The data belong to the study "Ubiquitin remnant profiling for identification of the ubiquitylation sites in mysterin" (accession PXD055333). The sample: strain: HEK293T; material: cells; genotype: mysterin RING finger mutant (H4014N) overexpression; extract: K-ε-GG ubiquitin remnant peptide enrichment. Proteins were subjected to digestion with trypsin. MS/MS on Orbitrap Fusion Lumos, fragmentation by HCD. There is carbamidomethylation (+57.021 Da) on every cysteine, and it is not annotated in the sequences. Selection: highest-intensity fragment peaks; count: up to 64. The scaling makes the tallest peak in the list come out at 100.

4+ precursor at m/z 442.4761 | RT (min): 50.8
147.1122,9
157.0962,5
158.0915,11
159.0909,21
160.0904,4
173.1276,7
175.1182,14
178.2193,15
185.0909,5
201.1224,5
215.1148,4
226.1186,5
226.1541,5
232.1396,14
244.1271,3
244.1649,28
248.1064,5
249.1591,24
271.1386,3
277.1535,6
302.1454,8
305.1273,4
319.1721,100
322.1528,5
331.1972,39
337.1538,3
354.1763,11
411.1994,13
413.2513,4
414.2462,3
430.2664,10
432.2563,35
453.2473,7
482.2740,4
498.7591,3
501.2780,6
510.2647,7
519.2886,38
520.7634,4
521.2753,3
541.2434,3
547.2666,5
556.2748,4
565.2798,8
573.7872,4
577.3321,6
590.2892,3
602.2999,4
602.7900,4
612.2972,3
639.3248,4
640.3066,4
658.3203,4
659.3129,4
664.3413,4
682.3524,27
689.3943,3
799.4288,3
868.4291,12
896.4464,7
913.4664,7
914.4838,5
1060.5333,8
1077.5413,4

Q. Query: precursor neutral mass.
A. Result 1765.875 Da; calc: (m/z − 1.00728) × 4.

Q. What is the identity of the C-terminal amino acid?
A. The residue is arginine (R).

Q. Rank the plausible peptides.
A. QGK[+114.0429]VEDKWYSLSGR
P(correct): 0.98

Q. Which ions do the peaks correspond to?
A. a2 at 158.0915, immonium W at 159.0909, y3^2 at 160.0904, int. SL-CO at 173.1276, y1 at 175.1182, int. SL at 201.1224, y2-NH3 at 215.1148, y2 at 232.1396, int. DK at 244.1271, y3-NH3 at 302.1454, y3 at 319.1721, b3-NH3 at 411.1994, y4-H2O at 414.2462, y4 at 432.2563, y8^2 at 498.7591, y5-H2O at 501.2780, b4-NH3 at 510.2647, y5 at 519.2886, y9-H2O^2 at 547.2666, y9^2 at 556.2748, int. KWYS at 565.2798, b10-H2O^2 at 659.3129, y6-H2O at 664.3413, y6 at 682.3524, y7 at 868.4291

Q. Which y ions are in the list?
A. y1, y2, y3, y4, y5, y6, y7, y8 and y9.

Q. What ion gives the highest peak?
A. Ion: y3. m/z: 319.1721. Corresponds to the last 3 residues (SGR), charge 1+.

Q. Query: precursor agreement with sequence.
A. The expected m/z is 442.4760, making the error +0.3 ppm.